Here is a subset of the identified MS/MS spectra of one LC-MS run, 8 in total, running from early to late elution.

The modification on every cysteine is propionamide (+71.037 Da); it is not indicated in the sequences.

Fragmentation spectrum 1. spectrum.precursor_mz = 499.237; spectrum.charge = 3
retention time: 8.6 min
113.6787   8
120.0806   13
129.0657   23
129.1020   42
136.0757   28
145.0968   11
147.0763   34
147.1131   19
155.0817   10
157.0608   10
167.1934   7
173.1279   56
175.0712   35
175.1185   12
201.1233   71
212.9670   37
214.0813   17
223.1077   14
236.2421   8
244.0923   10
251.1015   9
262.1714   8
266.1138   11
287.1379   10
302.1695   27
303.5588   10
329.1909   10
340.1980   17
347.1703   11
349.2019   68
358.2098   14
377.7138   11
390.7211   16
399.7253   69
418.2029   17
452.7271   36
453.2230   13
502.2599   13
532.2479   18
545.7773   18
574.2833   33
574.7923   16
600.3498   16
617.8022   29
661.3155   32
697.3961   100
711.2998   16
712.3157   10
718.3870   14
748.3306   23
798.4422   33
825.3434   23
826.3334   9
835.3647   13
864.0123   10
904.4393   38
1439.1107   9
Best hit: SSSSGSVGESSSKGPR (prob. 0.99)
Share of listed intensity explained: 25%
Source protein: Keratin, type I cytoskeletal 10 (KRT10, P13645)
Peaks accounted for: 147.0763 is a2 | 157.0608 is b2-H2O | 175.0712 is b2 | 175.1185 is y1 | 244.0923 is b3-H2O | 329.1909 is y3 | 452.7271 is y9^2+ | 502.2599 is y10^2+ | 545.7773 is y11^2+ | 574.2833 is y12^2+ | 617.8022 is y13^2+ | 661.3155 is y14^2+ | 718.3870 is y7 | 904.4393 is y9

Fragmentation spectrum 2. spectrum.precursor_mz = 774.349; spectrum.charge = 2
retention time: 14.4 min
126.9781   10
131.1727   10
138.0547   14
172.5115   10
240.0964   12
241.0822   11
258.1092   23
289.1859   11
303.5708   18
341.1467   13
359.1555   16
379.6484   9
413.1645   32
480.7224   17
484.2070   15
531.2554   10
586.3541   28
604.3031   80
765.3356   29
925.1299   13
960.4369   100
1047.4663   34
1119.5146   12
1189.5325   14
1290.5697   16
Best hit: QETAASPGSDPSGSTR (prob. 0.90)
Share of listed intensity explained: 71%
Source protein: Kelch domain containing 7A (KLHDC7A, G3MX28)
Peaks accounted for: 240.0964 is b2-H2O | 241.0822 is b2-NH3 | 258.1092 is b2 | 341.1467 is b3-H2O | 359.1555 is b3 | 413.1645 is b4-NH3 | 480.7224 is y10^2+ | 484.2070 is b5-NH3 | 604.3031 is y6 | 765.3356 is precursor-H2O^2+ | 960.4369 is y10 | 1047.4663 is y11 | 1189.5325 is y13

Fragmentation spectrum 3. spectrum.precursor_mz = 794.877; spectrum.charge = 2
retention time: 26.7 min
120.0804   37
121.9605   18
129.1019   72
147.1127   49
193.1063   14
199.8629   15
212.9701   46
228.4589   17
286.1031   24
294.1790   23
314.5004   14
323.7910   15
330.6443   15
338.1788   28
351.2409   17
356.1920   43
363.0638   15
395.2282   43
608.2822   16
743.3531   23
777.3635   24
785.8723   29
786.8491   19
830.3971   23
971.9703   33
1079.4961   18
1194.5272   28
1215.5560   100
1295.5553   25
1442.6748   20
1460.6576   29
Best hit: KGSTPGYSATEDTFK (prob. 0.90)
Share of listed intensity explained: 57%
Source protein: Low-density lipoprotein receptor-related protein 2 (LRP2, F1N6H1)
Peaks accounted for: 120.0804 is imm F | 129.1019 is y1-H2O | 147.1127 is y1 | 294.1790 is y2 | 356.1920 is b4-H2O | 395.2282 is y3 | 608.2822 is y11^2+ | 785.8723 is precursor-H2O^2+ | 1079.4961 is b11 | 1194.5272 is b12 | 1215.5560 is y11 | 1295.5553 is b13 | 1460.6576 is y14

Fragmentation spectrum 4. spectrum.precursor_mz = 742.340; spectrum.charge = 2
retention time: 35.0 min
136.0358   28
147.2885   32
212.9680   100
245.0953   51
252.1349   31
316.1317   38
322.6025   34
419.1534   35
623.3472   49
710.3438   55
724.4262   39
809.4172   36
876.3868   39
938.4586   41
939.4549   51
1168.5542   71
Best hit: M(+15.99)PATEEADYVVSR (prob. 0.90)
Share of listed intensity explained: 51%
Source protein: 5-phosphohydroxy-L-lysine phospho-lyase (PHYKPL, E1B8R9)
Peaks accounted for: 245.0953 is b2 | 252.1349 is b3-CH4SO | 316.1317 is b3 | 623.3472 is y5 | 710.3438 is precursor-CH4SO^2+ | 809.4172 is y7 | 938.4586 is y8 | 1168.5542 is y10

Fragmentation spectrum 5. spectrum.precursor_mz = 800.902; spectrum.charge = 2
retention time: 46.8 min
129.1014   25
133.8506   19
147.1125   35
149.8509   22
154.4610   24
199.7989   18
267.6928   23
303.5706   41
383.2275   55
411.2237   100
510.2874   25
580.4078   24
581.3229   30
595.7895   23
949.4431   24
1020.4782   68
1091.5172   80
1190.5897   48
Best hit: (-17.03)-QSIVVAASSRPEMDK (prob. 0.90)
Share of listed intensity explained: 75%
Source protein: FERM, ARHGEF and pleckstrin domain-containing protein 1 (FARP1, A0ABI0P3S2)
Peaks accounted for: 129.1014 is y1-H2O | 147.1125 is y1 | 383.2275 is a4 | 411.2237 is b4 | 510.2874 is b5 | 581.3229 is b6 | 595.7895 is y11^2+ | 949.4431 is y8 | 1020.4782 is y9 | 1091.5172 is y10 | 1190.5897 is y11

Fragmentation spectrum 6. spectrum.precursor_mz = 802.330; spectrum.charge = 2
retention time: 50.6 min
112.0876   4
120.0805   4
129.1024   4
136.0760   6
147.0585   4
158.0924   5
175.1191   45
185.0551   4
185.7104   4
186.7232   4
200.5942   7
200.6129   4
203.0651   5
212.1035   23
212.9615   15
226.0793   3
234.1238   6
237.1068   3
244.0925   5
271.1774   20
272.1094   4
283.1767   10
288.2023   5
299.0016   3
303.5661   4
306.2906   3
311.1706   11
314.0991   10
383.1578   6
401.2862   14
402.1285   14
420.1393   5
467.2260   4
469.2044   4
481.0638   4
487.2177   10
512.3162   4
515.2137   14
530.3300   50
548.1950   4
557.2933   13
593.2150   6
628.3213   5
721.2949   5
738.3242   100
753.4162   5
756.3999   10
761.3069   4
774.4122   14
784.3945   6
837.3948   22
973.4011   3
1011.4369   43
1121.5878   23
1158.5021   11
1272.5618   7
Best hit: DSENFCVPCYER (prob. 0.99)
Share of listed intensity explained: 45%
Source protein: Four and a half LIM domains protein 2 (FHL2, Q2KI95)
Peaks accounted for: 112.0876 is imm R-NH3 | 120.0805 is imm F | 136.0760 is imm Y | 158.0924 is y1-NH3 | 175.1191 is y1 | 185.0551 is b2-H2O | 203.0651 is b2 | 244.0925 is internal EN | 314.0991 is b3-H2O | 467.2260 is y3 | 593.2150 is b5 | 721.2949 is y5-NH3 | 738.3242 is y5 | 837.3948 is y6 | 1011.4369 is y7 | 1158.5021 is y8 | 1272.5618 is y9

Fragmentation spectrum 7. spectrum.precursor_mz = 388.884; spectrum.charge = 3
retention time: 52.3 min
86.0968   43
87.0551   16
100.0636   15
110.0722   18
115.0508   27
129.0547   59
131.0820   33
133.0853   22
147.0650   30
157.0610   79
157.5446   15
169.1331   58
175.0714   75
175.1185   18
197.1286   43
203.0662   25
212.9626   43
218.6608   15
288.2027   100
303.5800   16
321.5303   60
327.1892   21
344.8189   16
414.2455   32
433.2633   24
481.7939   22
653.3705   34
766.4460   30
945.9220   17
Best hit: SDPVLHIDLR (prob. 0.99)
Share of listed intensity explained: 57%
Source protein: Phosphopantothenoylcysteine decarboxylase (PPCDC, A0A3Q1MNK4)
Peaks accounted for: 86.0968 is imm L/I | 110.0722 is imm H | 169.1331 is internal PV-CO | 175.0714 is a2 | 175.1185 is y1 | 197.1286 is internal PV | 203.0662 is b2 | 288.2027 is y2 | 321.5303 is y8^3+ | 327.1892 is y5^2+ | 433.2633 is y7^2+ | 481.7939 is y8^2+ | 653.3705 is y5 | 766.4460 is y6

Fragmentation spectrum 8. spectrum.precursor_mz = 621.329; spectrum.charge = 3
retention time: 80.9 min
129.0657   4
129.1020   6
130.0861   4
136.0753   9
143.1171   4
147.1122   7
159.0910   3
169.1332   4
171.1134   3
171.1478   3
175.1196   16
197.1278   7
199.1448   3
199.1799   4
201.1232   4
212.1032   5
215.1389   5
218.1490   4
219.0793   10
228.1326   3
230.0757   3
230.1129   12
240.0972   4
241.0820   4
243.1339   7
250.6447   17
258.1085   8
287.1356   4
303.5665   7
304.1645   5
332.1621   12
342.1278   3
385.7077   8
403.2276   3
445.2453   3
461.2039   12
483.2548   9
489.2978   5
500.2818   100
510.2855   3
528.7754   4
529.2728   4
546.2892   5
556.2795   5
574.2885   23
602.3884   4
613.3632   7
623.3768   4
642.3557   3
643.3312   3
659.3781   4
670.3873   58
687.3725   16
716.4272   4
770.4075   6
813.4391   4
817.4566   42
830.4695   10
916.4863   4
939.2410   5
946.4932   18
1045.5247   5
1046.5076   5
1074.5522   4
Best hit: M(+15.99)ALELLTQEFGIPVER (prob. 0.99)
Share of listed intensity explained: 78%
Peaks accounted for: 143.1171 is internal GI-CO | 169.1332 is internal PV-CO | 171.1134 is internal GI | 175.1196 is y1 | 197.1278 is internal PV | 212.1032 is internal TQ-H2O | 215.1389 is internal LT | 219.0793 is b2 | 230.1129 is internal TQ | 240.0972 is internal QE-H2O | 243.1339 is internal LE | 250.6447 is y4^2+ | 258.1085 is internal QE | 287.1356 is y2-NH3 | 304.1645 is y2 | 332.1621 is b3 | 403.2276 is y3 | 461.2039 is b4 | 483.2548 is y4-NH3 | 500.2818 is y4 | 528.7754 is y9-H2O^2+ | 529.2728 is y9-NH3^2+ | 556.2795 is b5-H2O | 574.2885 is b5 | 613.3632 is y5 | 623.3768 is b6-CH4SO | 659.3781 is a6 | 670.3873 is y6 | 687.3725 is b6 | 770.4075 is b7-H2O | 813.4391 is y14-H2O^2+ | 817.4566 is y7 | 916.4863 is b8 | 946.4932 is y8 | 1045.5247 is b9 | 1074.5522 is y9

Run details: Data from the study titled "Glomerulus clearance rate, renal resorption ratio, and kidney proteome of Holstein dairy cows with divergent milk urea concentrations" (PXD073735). The origin of the sample is Bos taurus. Conditions of this sample: strain: German Holstein; material: kidney cortex and medulla; medium: total mixed ration, 15% crude protein. The peptides result from digestion with trypsin. Which instrument? Q Exactive HF.